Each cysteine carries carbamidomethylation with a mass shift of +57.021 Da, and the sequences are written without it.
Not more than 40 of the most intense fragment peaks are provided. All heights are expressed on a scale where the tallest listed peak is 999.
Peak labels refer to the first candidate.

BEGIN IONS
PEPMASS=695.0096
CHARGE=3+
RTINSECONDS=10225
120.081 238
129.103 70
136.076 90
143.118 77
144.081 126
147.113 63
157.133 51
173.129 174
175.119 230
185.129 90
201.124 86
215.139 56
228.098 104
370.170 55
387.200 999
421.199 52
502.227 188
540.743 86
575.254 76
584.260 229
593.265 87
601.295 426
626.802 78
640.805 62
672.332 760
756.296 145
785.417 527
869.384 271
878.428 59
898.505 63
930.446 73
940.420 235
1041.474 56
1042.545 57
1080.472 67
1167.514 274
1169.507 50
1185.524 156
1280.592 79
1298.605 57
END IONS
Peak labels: 157.133 -> internal-IA-CO, 173.129 -> internal-SL-CO, 175.119 -> y1, 185.129 -> internal-IA, 201.124 -> internal-SL, 370.170 -> y3-NH3, 387.200 -> y3, 502.227 -> y4, 540.743 -> b11-H2O++, 593.265 -> b12++, 601.295 -> y5, 640.805 -> b13-H2O++, 672.332 -> y6, 756.296 -> b7, 785.417 -> y7, 869.384 -> b8, 898.505 -> y8, 940.420 -> b9, 1041.474 -> b10, 1080.472 -> b11-H2O, 1167.514 -> b12-H2O, 1185.524 -> b12, 1280.592 -> b13-H2O, 1298.605 -> b13
Sequences that fit:
1. SN(+0.98)GMHDLIATGSLLAVDPDR - 0.95
Bond coverage: 11 of 19; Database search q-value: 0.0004; Protein: Telomerase-binding protein EST1A (SMG6, A0A8V1AM23); Position in protein: 124-143; Protein's organism: Gallus gallus; Observed mass: 2082.007 Da; Stretches of unproven order: S1-L7, G11-S12, P18-D19

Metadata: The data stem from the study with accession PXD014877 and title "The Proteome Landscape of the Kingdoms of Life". Sample conditions: organism: Gallus gallus; fraction: high-pH fraction 7. Digestion enzyme: trypsin. Fragment spectra were generated by HCD and measured on Q Exactive.